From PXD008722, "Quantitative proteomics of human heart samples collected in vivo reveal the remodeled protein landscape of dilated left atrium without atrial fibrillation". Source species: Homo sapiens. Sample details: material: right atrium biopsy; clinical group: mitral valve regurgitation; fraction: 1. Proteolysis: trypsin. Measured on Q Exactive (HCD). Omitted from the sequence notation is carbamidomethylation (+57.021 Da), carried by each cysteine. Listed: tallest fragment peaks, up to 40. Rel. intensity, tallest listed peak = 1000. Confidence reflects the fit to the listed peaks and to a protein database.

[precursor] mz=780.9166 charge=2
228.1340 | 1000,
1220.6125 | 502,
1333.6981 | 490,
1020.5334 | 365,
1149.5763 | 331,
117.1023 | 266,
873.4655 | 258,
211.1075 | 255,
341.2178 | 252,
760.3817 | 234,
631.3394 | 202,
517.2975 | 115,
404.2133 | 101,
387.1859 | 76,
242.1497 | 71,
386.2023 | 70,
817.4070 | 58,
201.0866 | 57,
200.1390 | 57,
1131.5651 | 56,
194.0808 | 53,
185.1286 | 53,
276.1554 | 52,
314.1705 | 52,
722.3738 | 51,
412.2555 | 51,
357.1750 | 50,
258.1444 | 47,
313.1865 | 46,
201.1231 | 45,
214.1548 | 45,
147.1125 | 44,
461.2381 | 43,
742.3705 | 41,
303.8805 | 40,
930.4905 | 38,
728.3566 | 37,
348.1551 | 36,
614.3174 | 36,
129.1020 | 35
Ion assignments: {"129.10": "y1-H2O", "147.11": "y1", "185.13": "internal LA", "200.14": "a2", "201.09": "internal AE", "211.11": "b2-NH3", "214.15": "internal QL-CO", "228.13": "b2", "242.15": "internal QL", "258.14": "y2-H2O", "276.16": "y2", "313.19": "internal QLA", "314.17": "internal LAE", "341.22": "b3", "348.16": "internal AEF", "357.18": "internal LEN", "386.20": "y3-H2O", "387.19": "y3-NH3", "404.21": "y3", "412.26": "b4", "461.24": "internal LAEF", "517.30": "y4", "614.32": "y5-NH3", "631.34": "y5", "722.37": "y12-H2O^2+", "742.37": "y6-H2O", "760.38": "y6", "873.47": "y7", "930.49": "b8", "1020.53": "y8", "1131.57": "y9-H2O", "1149.58": "y9", "1220.61": "y10", "1333.70": "y11"}
Likeliest peptide: VQLAEFLENLQEK
Confidence in the match: 99%
Modified residues: none; Monoisotopic mass: 1559.8195 Da; Mass error: -0.6 ppm; Intensity explained: 91%; Bonds covered: 11 of 12; From protein: Cardiomyopathy-associated protein 5 (CMYA5, Q8N3K9); Residues: 3547-3559; Taxon: Homo sapiens; Precursor neutral mass: 1559.819 Da